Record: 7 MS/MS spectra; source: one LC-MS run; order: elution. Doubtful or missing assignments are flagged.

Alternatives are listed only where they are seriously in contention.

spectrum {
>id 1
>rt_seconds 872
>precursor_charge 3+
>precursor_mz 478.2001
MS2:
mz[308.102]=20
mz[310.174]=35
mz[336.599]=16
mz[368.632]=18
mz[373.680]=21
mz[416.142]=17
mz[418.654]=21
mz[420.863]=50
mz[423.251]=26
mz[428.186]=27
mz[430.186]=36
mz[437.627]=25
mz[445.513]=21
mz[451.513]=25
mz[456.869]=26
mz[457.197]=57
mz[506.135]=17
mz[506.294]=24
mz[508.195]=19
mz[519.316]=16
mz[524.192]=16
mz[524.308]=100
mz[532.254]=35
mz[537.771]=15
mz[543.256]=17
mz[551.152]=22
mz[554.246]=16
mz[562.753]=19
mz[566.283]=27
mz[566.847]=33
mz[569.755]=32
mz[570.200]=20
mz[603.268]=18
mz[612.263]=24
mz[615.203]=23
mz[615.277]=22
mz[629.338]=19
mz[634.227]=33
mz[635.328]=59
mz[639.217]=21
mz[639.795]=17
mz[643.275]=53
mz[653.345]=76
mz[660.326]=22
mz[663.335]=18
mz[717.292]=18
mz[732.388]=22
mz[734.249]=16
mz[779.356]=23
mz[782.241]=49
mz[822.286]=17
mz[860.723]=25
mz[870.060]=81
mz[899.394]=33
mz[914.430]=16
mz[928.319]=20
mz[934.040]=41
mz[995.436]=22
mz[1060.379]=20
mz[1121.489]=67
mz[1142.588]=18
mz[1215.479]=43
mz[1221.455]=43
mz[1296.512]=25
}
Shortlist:
#1 MM[+31.9898]HSNM[+15.9949]ETLYK (confidence 50%)
#2 M[+31.9898]MHSNM[+15.9949]ETLYK (confidence 35%)
Peaks accounted for (best match): 524.308 (y4), 653.345 (y5), 1121.489 (y9-NH3), 635.328 (y5-H2O), 310.174 (y2), 569.755 (y9^2), 456.869 (p-CH4SO^3), 423.251 (y3), 506.294 (y4-H2O), 615.203 (b5-H2O), 308.102 (b5-H2O^2), 914.430 (y7)

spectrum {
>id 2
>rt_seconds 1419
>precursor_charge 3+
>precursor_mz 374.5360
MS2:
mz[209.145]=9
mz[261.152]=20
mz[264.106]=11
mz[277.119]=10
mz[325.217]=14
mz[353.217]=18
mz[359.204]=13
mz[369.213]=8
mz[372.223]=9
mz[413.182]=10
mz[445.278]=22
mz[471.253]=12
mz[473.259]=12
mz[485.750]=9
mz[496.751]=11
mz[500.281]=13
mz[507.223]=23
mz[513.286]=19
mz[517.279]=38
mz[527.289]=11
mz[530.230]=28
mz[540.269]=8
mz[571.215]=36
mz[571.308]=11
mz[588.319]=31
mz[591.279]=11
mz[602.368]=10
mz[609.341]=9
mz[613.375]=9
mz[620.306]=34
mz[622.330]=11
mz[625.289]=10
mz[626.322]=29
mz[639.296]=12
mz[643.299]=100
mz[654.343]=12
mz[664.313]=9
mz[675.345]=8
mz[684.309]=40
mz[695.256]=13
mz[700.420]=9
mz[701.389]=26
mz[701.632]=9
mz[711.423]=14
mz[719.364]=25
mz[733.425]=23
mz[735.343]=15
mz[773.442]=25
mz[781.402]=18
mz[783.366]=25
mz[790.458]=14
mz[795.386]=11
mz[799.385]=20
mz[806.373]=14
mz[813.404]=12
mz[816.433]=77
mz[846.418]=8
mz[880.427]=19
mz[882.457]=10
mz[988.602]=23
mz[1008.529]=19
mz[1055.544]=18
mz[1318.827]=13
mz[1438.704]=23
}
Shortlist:
#1 IKPVLM[+31.9898]M[+15.9949]NK (confidence 40%)
#2 something else (confidence 60%)
Peaks accounted for: 684.309 (y5), 571.215 (y4), 620.306 (y5-CH4SO), 783.366 (y6), 507.223 (y4-CH4SO), 261.152 (y2), 1008.529 (y8), 880.427 (y7)

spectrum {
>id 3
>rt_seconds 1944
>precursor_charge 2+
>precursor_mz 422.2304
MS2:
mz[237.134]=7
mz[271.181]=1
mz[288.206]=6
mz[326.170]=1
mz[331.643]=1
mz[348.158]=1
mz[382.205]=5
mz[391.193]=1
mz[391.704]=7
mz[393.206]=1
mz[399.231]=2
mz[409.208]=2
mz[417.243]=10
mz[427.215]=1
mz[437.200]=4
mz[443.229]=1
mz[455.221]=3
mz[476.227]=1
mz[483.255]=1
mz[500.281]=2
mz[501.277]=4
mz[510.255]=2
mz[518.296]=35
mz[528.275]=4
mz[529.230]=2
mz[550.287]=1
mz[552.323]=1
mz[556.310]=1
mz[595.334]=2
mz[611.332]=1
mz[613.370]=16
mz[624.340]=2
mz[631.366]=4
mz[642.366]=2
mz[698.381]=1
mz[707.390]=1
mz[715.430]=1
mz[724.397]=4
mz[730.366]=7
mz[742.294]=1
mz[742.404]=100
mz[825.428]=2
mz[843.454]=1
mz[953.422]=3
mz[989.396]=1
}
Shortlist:
#1 TE[-18.0106]ITELR (confidence 75%)
#2 TEIT[-18.0106]ELR (confidence 10%)
#3 something else (confidence 15%)
Peaks accounted for (best match): 742.404 (y6), 518.296 (y4), 613.370 (y5-H2O), 417.243 (y3), 288.206 (y2), 724.397 (y6-H2O), 631.366 (y5), 399.231 (y3-H2O), 500.281 (y4-H2O), 409.208 (b4-H2O), 427.215 (b4), 843.454 (p), 271.181 (y2-NH3), 326.170 (b3)

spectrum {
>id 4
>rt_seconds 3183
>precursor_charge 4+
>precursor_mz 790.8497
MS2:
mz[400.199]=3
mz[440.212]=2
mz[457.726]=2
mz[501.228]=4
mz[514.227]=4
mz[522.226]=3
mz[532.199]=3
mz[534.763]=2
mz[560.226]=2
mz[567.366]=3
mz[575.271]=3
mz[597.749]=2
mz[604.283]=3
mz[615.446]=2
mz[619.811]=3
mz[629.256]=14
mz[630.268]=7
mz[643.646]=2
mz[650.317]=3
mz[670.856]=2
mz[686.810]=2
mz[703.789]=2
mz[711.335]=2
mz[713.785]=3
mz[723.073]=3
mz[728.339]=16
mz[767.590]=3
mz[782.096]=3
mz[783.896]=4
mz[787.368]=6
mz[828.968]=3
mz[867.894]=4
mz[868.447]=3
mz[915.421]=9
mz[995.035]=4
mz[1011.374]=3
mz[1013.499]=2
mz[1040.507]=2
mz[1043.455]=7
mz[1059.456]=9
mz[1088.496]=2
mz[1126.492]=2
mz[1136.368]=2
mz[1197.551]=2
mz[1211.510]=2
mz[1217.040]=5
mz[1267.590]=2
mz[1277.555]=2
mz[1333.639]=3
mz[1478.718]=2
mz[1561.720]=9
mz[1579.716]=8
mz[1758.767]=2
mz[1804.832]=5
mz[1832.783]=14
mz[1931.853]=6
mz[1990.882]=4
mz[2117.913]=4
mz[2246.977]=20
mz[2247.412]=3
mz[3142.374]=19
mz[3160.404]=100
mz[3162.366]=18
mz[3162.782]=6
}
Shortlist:
#1 GRQGSHYEQSVDRSGHSGSHHSHTTSQ[+0.9840]GR (confidence 45%)
#2 something else (confidence 55%)
Peaks accounted for: 3160.404 (p), 915.421 (b8), 1059.456 (y20^2), 1043.455 (b9), 1931.853 (y18), 787.368 (y7), 2117.913 (y20), 650.317 (y6), 522.226 (b9^2)

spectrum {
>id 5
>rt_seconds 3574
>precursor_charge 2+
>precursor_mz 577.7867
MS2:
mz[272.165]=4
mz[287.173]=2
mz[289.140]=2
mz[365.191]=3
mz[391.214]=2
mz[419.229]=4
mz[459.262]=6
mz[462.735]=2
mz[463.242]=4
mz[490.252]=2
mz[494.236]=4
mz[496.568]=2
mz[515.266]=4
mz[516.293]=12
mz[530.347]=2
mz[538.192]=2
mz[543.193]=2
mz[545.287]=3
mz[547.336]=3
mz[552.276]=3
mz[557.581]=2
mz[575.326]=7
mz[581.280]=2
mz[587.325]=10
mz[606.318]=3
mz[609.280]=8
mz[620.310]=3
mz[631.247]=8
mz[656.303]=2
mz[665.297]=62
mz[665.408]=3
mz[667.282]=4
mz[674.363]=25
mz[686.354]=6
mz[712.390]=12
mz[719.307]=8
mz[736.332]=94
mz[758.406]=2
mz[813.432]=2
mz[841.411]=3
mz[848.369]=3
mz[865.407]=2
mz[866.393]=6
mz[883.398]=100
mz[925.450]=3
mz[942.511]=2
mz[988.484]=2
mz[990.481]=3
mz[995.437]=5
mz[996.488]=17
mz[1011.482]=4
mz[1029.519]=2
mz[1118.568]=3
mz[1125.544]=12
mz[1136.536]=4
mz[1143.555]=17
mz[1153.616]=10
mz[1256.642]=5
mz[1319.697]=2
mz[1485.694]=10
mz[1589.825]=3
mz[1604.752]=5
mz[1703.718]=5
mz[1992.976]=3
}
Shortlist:
#1 SALFAGNEW[+3.9949]R (confidence 90%)
Peaks accounted for: 883.398 (y7), 736.332 (y6), 665.297 (y5), 996.488 (y8), 719.307 (y6-NH3), 866.393 (y7-NH3), 419.229 (b4), 272.165 (b3), 494.236 (y3), 365.191 (y2), 865.407 (y7-H2O)

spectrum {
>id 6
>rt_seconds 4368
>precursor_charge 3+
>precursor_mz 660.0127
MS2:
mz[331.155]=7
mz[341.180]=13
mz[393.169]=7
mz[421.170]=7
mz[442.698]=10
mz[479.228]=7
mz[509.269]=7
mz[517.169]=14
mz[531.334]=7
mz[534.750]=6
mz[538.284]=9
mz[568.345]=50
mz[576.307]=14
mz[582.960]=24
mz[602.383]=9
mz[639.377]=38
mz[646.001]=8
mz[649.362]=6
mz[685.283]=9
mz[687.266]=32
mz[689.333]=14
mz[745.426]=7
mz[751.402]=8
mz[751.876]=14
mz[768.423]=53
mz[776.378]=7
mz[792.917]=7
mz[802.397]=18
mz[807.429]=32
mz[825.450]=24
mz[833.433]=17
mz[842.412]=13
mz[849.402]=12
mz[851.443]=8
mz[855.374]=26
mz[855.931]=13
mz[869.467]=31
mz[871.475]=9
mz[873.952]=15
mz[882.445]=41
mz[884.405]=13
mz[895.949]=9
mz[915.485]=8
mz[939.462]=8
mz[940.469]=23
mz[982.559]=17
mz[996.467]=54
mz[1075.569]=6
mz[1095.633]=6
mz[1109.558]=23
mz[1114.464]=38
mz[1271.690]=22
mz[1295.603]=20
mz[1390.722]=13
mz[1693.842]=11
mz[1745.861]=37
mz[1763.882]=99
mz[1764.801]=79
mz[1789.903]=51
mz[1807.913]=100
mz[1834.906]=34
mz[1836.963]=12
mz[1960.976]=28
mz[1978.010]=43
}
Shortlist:
#1 VAPEEHPTLLTEAPLNPK + a sodium ion in place of a proton (+21.982 Da) (site open) (confidence 90%)
Peaks accounted for: 1807.913 (y16), 996.467 (b9), 768.423 (y7), 1789.903 (y16-H2O), 568.345 (y5), 1978.010 (p), 639.377 (y6), 869.467 (y8), 1109.558 (b10), 982.559 (y9), 341.180 (y3-NH3), 855.931 (y15^2), 1693.842 (y15-NH3), 895.949 (y16-NH3^2), 685.283 (b6), 751.402 (y7-NH3), 851.443 (y8-H2O), 1095.633 (y10)

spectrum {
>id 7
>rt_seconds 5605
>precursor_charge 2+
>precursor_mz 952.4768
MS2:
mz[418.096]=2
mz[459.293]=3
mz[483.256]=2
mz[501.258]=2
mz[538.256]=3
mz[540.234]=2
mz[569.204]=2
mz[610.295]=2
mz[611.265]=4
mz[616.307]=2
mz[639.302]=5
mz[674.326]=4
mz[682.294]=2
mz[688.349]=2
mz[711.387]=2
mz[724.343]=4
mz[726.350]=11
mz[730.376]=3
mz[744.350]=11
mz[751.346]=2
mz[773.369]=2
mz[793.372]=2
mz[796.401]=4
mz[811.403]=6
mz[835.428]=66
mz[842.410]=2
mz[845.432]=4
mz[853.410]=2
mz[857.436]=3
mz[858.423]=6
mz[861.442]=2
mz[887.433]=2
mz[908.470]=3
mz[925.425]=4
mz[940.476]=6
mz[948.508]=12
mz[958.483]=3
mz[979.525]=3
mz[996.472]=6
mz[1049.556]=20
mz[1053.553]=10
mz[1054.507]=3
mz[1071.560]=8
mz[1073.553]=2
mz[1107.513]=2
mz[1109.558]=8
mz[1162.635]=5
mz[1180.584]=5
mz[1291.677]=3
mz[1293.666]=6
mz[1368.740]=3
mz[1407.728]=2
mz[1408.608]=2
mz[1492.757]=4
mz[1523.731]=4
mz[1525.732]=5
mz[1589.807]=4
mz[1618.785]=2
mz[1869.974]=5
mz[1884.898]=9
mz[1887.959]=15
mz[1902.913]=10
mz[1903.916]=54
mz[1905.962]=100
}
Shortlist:
#1 PTDPEALALADSLGSQYR (confidence 85%)
#2 something else (confidence 15%)
Peaks accounted for: 1109.558 (y10), 996.472 (y9), 1293.666 (y12), 1180.584 (y11), 611.265 (b6), 724.343 (b7), 925.425 (y8), 908.470 (b9), 979.525 (b10), 610.295 (y5), 793.372 (y7-NH3), 540.234 (b5), 853.410 (y16^2)

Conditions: Biological source: Homo sapiens. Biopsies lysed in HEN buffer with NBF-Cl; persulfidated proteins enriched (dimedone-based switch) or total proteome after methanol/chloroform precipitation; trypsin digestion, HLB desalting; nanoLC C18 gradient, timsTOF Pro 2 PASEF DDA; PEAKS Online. Conditions of this sample: material: esophageal biopsy. The digestion used trypsin. The instrument in this experiment was timsTOF Pro 2.